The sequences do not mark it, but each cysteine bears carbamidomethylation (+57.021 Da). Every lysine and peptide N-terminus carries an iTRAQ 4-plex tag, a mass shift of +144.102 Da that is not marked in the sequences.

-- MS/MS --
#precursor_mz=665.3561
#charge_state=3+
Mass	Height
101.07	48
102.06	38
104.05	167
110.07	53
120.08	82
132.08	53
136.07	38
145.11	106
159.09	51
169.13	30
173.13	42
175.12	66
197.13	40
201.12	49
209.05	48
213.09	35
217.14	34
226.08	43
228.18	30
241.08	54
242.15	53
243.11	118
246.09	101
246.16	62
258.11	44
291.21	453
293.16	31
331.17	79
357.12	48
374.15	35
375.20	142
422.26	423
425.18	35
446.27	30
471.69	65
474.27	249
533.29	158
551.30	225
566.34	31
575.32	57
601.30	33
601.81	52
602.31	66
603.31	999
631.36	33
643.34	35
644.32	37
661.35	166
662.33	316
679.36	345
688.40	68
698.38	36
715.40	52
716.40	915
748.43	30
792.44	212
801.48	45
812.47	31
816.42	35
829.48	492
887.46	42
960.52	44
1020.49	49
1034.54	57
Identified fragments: 291.21 -> y1 +K; 422.26 -> y2 +M; 551.30 -> y3 +E; 679.36 -> y4 +Q; 792.44 -> y5 +I; 1034.54 -> y7 +NQ; 246.16 -> b1 +T; 375.20 -> b2 +E; 474.27 -> b3 +V; 603.31 -> b4 +E; 716.40 -> b5 +I; 829.48 -> b6 +L; 960.52 -> b7 +M; 533.29 -> y3-H2O; 661.35 -> y4-H2O; 662.33 -> y4-NH3; 331.17 -> y4-H2O(2+); 698.38 -> b5-H2O; 446.27 -> a3; 575.32 -> a4; 688.40 -> a5; 242.15 -> internal QI; 243.11 -> internal NQ; 246.09 -> internal MN; 258.11 -> internal QE; 374.15 -> internal MNQ; 101.07 -> Q immonium; 102.06 -> E immonium; 104.05 -> M immonium; 145.11 -> cleaved tag
Putative peptide: TEVEILMNQIQEMK
Match confidence: high
Other candidates: none found
Modifications: only the fixed ones
Calculated mass: 1993.0468 Da
Precursor mass error: -0.1 ppm
Explained intensity: 81%
Cleavages seen: 12 of 13
Protein match: C-type lectin domain family 2, member m (Clec2m, Q8C634)
Observed mass: 1993.046 Da

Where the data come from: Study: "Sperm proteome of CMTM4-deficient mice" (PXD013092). The biological source of the sample is Mus musculus. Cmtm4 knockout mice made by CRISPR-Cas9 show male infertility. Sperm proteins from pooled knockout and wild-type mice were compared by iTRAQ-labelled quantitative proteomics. Sample conditions: material: sperm; itraq mix: Cmtm4 knockout and wild type. Cleavage enzyme: trypsin. Acquisition was done on Q Exactive.